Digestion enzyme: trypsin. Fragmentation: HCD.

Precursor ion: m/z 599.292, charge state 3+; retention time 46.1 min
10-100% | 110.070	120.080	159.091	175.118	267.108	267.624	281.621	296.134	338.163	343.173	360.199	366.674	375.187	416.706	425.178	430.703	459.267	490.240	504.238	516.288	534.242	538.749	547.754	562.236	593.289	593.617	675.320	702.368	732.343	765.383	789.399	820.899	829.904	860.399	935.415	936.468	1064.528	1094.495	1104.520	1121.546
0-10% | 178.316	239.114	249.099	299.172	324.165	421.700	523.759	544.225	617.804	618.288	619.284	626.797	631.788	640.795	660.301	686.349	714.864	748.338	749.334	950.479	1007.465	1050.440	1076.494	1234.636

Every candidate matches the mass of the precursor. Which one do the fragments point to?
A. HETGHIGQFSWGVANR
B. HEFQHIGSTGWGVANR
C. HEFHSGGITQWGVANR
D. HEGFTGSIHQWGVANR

Choose A, HETGHIGQFSWGVANR.

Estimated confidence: 99%
What each peak is:
mz,ion
175.118,y1+
360.199,y3+
459.267,y4+
516.288,y5+
702.368,y6+
789.399,y7+
936.468,y8+
1064.528,y9+
1121.546,y10+
1234.636,y11+
686.349,y12++
714.864,y13++
765.383,y14++
829.904,y15++
267.108,b2+
425.178,b4+
562.236,b5+
281.621,b5++
675.320,b6+
338.163,b6++
732.343,b7+
366.674,b7++
860.399,b8+
430.703,b8++
1007.465,b9+
504.238,b9++
1094.495,b10+
547.754,b10++
640.795,b11++
343.173,y3-NH3+
523.759,y9-H2O++
1104.520,y10-NH3+
820.899,y15-H2O++
249.099,b2-H2O+
544.225,b5-H2O+
421.700,b8-H2O++
1076.494,b10-H2O+
538.749,b10-H2O++
631.788,b11-H2O++
660.301,b12-H2O++
239.114,a2+
534.242,a5+
593.289,precursor-H2O+++
593.617,precursor-NH3+++
296.134,internal TGH
299.172,internal IGQ
110.070,Imm-H
120.080,Imm-F
159.091,Imm-W